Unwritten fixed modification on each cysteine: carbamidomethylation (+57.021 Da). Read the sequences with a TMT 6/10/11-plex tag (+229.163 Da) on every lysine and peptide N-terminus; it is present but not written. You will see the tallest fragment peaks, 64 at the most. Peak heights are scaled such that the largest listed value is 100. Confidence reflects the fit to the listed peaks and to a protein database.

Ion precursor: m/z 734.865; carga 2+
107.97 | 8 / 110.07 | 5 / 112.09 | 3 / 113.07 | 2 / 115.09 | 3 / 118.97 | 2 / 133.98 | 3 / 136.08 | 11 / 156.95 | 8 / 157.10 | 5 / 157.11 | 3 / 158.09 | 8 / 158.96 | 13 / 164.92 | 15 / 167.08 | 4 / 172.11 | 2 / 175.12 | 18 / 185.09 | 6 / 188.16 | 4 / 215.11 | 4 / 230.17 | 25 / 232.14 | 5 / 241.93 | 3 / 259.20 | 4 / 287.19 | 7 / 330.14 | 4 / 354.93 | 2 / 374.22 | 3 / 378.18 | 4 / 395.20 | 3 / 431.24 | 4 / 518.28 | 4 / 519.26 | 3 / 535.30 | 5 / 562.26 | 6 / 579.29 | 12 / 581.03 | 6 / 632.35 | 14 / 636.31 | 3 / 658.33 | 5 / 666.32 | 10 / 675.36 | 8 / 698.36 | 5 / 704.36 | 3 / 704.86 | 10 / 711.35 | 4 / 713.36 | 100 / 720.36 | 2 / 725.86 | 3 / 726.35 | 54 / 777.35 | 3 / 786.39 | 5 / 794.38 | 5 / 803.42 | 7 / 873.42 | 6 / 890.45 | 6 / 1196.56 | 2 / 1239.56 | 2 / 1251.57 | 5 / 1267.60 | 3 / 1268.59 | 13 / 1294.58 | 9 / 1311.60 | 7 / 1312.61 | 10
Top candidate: GSGSR(+0.98)QSPSYGR
Confidence: more likely than not, 75%
Observed mass: 1467.715 Da
Annotation: 112.09 [immonium R-NH3] | 136.08 [immonium Y] | 157.11 [y1-H2O] | 158.09 [y1-NH3] | 175.12 [y1] | 215.11 [y2-NH3] | 230.17 [tag ion] | 232.14 [y2] | 259.20 [a1] | 287.19 [b1] | 374.22 [b2] | 378.18 [y3-NH3] | 395.20 [y3] | 431.24 [b3] | 518.28 [b4] | 562.26 [y5-NH3] | 579.29 [y5] | 658.33 [b5-NH3] | 666.32 [y6] | 675.36 [b5] | 725.86 [parent-H2O^2] | 726.35 [parent-NH3^2] | 777.35 [y7-NH3] | 786.39 [b6-NH3] | 794.38 [y7] | 803.42 [b6] | 873.42 [b7-NH3] | 890.45 [b7]

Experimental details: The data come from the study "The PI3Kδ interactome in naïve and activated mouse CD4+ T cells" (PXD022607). The sample analysed here came from Mus musculus. Protease: trypsin. Which instrument and fragmentation? Q Exactive Plus and HCD.